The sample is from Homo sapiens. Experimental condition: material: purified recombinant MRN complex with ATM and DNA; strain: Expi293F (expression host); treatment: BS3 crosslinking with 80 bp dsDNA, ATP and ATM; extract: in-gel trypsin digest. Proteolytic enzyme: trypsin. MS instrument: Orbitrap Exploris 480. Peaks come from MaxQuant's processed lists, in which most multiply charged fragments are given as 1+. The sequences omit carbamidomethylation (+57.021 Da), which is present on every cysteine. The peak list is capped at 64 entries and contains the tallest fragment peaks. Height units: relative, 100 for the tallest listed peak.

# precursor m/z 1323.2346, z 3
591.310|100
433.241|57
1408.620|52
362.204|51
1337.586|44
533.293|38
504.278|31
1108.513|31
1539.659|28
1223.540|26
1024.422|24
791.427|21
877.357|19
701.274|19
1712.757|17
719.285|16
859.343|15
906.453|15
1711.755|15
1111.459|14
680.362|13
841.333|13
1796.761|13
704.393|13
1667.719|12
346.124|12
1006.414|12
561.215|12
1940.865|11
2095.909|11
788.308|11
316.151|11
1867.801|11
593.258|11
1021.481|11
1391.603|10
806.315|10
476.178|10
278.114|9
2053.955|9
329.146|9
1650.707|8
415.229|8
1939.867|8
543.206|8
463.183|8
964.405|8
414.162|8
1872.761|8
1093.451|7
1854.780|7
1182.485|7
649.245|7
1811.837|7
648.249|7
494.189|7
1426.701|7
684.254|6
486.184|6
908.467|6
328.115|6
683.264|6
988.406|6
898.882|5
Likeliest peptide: SQSEESASAFSADDLM(ox)SIDLAEQMANDSDDSISAATNK
ID confidence: very strong
Formula: C158H251N43O72S2 | Error: +1.9 ppm | Cleavages seen: 25 of 37 | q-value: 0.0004 | Measured neutral mass: 3966.682 Da
Assignments: 591.31 is y6; 433.24 is y4; 1408.62 is y14; 362.20 is y3; 1337.59 is y13; 504.28 is y5; 1108.51 is y11; 1539.66 is y15; 1223.54 is y12; 1024.42 is b10; 791.43 is y8; 877.36 is b9; 701.27 is b7-H2O; 719.29 is b7; 859.34 is b9-H2O; 906.45 is y9; 1111.46 is b11; 1796.76 is y17; 704.39 is y7; 1667.72 is y16; 346.12 is internal SEE; 1006.41 is b10-H2O; 561.22 is b5; 2095.91 is y20; 788.31 is b8-H2O; 316.15 is internal SID; 1867.80 is y18; 1021.48 is y10; 1391.60 is y14-NH3; 806.32 is b8; 329.15 is internal AEQ; 1650.71 is y16-NH3; 415.23 is y4-H2O; 543.21 is b5-H2O; 463.18 is internal DLM(ox)S; 414.16 is b4-H2O; 1093.45 is b11-H2O; 1854.78 is b18-H2O; 1182.49 is b12; 648.25 is b6; 328.12 is internal SEE-H2O; 898.88 is y17++